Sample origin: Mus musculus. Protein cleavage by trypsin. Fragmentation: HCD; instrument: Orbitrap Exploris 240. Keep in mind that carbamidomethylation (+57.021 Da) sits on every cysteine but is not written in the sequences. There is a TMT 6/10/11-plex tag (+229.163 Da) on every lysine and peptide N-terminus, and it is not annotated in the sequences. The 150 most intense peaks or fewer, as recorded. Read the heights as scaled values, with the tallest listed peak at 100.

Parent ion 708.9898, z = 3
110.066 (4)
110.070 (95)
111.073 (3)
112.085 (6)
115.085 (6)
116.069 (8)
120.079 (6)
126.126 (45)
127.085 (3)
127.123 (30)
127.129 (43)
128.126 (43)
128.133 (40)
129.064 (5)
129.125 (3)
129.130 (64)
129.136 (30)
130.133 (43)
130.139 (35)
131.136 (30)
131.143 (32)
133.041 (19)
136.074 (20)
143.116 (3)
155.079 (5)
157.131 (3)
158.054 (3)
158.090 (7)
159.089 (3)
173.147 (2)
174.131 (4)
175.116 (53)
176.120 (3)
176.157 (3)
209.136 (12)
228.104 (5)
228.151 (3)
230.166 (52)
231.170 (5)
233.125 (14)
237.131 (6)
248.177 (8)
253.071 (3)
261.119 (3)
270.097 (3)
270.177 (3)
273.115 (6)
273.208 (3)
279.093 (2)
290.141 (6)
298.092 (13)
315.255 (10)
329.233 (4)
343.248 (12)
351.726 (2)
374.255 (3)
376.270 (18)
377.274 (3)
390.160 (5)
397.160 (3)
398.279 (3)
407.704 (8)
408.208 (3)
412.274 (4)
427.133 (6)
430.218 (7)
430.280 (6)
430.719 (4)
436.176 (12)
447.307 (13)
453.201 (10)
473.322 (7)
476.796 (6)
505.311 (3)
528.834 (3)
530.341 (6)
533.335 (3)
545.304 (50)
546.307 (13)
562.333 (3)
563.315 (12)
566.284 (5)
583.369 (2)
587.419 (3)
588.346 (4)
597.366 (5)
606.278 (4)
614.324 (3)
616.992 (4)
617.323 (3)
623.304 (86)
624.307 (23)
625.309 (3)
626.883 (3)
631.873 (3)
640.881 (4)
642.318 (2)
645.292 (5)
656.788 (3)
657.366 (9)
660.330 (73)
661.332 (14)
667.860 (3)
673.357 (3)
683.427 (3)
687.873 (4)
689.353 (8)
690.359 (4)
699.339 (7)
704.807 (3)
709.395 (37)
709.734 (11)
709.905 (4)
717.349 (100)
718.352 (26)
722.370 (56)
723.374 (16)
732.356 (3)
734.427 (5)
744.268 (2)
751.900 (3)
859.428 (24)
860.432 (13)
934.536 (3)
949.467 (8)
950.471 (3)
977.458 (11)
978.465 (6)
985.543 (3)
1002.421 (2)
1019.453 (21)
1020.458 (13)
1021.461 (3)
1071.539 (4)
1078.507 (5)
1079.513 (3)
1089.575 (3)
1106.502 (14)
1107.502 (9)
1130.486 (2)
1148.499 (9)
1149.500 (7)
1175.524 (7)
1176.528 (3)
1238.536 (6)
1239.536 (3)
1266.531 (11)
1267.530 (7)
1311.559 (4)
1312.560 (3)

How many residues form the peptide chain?
16 residues.

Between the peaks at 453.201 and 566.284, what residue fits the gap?
The distance between the peaks is 113.083, which fits the residue mass of leucine or isoleucine (L/I), 113.084.

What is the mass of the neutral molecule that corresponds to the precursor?
Evaluating 3 × (m/z − 1.00728) gives 2123.948 Da.

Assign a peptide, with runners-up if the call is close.
ISDN[Deamidated]GPYECHVGIYDR
ID confidence: 99%

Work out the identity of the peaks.
717.349 = b5 | 110.070 = immonium H | 623.304 = y5 | 660.330 = b4 | 129.130 = reporter ion | 722.370 = y6 | 175.116 = y1 | 230.166 = whole tag | 545.304 = b3 | 126.126 = reporter ion | 130.133 = reporter ion | 127.129 = reporter ion | 128.126 = reporter ion | 128.133 = reporter ion | 130.139 = reporter ion | 131.143 = reporter ion | 127.123 = reporter ion | 129.136 = reporter ion | 131.136 = reporter ion | 718.352 = b5+i | 859.428 = y7 | 624.307 = y5+i | 1019.453 = y8 | 136.074 = immonium Y | 133.041 = immonium C(cam) | 723.374 = y6+i | 233.125 = PY-28 internal | 1106.502 = b8 | 661.332 = b4+i | 546.307 = b3+i | 298.092 = CH internal | 1020.458 = y8+i | 860.432 = y7+i | 209.136 = HV-28 internal | 343.248 = b1 | 436.176 = y3-17 | 977.458 = b7 | 1266.531 = b9 | 315.255 = a1 | 453.201 = y3 | 1107.502 = b8+i | 1148.499 = y9 | 689.353 = a5 | 949.467 = a7 | 1267.530 = b9+i | 699.339 = b5-18 | 158.090 = y1-17 | 430.218 = y7(2+) | 1149.500 = y9+i | 1238.536 = a9 | 290.141 = y2 | 273.115 = y2-17 | 978.465 = b7+i | 237.131 = HV internal | 427.133 = ECH internal | 430.280 = b2 | 112.085 = immonium R-17 | 566.284 = y4 | 390.160 = PYE internal | 1078.507 = a8 | 231.170 = whole tag+i | 155.079 = GP internal | 1311.559 = y10 | 430.719 = y7(2+)+i | 606.278 = y5-17 | 690.359 = a5+i | 412.274 = b2-18 | 129.125 = reporter ion | 270.097 = CH-28 internal | 397.160 = CHV internal | 1239.536 = a9+i | 1079.513 = a8+i | 950.471 = a7+i | 111.073 = immonium H+i | 261.119 = PY internal | 127.085 = GP-28 internal | 1312.560 = y10+i | 270.177 = VGI internal | 176.120 = y1+i | 704.807 = y11(2+) | 1021.461 = y8+2i | 625.309 = y5+2i | 279.093 = YD internal | 1002.421 = y8-17 | 1130.486 = y9-18 | 642.318 = b4-18